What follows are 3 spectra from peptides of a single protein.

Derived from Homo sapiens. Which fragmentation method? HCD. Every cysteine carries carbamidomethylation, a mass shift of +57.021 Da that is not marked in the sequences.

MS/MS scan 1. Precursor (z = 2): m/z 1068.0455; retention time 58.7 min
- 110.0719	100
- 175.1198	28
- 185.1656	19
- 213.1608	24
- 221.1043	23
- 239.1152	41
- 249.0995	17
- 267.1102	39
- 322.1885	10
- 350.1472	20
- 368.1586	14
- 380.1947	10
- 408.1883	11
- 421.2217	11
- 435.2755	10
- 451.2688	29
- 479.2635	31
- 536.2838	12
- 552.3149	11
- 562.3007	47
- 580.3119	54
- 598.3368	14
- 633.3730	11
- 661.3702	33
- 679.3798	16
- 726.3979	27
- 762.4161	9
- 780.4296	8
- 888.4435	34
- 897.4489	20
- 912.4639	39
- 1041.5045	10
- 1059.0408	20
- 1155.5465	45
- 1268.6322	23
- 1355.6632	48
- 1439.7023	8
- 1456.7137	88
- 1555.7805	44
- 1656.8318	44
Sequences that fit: {"VLEHTVTSLNEGEQYLFR": "99%"}
Peak assignments:
110.0719,H immonium
175.1198,y1
185.1656,a2
213.1608,b2
221.1043,internal HT-H2O
239.1152,internal HT
249.0995,internal EH-H2O
267.1102,internal EH
322.1885,y2
350.1472,internal EHT-H2O
368.1586,internal EHT
380.1947,internal LEH
435.2755,y3
451.2688,a4
479.2635,b4
552.3149,a5
562.3007,b5-H2O
580.3119,b5
598.3368,y4
661.3702,b6-H2O
679.3798,b6
726.3979,y5
762.4161,b7-H2O
780.4296,b7
888.4435,y15-H2O++
897.4489,y15++
912.4639,y7
1041.5045,y8
1059.0408,precursor-H2O++
1155.5465,y9
1268.6322,y10
1355.6632,y11
1456.7137,y12
1555.7805,y13
1656.8318,y14

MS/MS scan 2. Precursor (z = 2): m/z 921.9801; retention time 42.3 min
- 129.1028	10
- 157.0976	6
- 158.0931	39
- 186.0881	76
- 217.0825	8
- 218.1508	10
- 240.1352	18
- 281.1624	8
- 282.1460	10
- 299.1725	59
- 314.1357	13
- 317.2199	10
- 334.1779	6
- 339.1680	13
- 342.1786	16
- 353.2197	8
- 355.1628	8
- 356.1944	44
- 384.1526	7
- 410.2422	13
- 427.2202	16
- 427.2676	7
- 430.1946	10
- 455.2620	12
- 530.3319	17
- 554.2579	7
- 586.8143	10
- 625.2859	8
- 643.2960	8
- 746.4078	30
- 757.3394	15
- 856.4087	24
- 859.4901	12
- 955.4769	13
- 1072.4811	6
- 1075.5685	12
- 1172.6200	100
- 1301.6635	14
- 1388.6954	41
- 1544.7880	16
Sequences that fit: {"NAIGVSEPSEISENVVAK": "99%"}
Peak assignments:
129.1028,y1-H2O
157.0976,internal GV
158.0931,a2
186.0881,b2
217.0825,internal SE
218.1508,y2
281.1624,b3-H2O
282.1460,b3-NH3
299.1725,b3
314.1357,internal SEP
317.2199,y3
339.1680,b4-NH3
356.1944,b4
427.2202,internal PSEI
427.2676,a5
430.1946,internal SENV
455.2620,b5
530.3319,y5
586.8143,y11++
643.2960,internal PSEISE
746.4078,y7
859.4901,y8
1075.5685,y10
1172.6200,y11
1301.6635,y12
1388.6954,y13
1544.7880,y15

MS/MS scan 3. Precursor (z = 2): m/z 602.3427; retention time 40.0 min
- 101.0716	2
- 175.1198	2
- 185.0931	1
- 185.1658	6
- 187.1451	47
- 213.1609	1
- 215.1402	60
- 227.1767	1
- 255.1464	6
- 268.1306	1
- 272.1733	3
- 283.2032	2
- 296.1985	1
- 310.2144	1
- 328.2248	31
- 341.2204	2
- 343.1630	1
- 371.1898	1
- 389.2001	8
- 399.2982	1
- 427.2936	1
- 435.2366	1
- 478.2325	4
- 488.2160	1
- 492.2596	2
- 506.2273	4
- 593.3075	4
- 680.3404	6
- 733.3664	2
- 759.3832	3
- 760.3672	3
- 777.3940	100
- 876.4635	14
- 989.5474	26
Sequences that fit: {"TILVPSTGYPR": "99%"}
Peak assignments:
175.1198,y1
185.0931,internal PS
185.1658,internal LV-CO
187.1451,a2
213.1609,internal LV
215.1402,b2
227.1767,internal IL
255.1464,y2-NH3
272.1733,y2
310.2144,b3-H2O
328.2248,b3
343.1630,internal PSTG
389.2001,y7++
399.2982,a4
427.2936,b4
435.2366,y3
492.2596,y4
506.2273,internal PSTGY
593.3075,y5
680.3404,y6
759.3832,y7-H2O
760.3672,y7-NH3
777.3940,y7
876.4635,y8
989.5474,y9

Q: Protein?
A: Titin (TTN, Q8WZ42).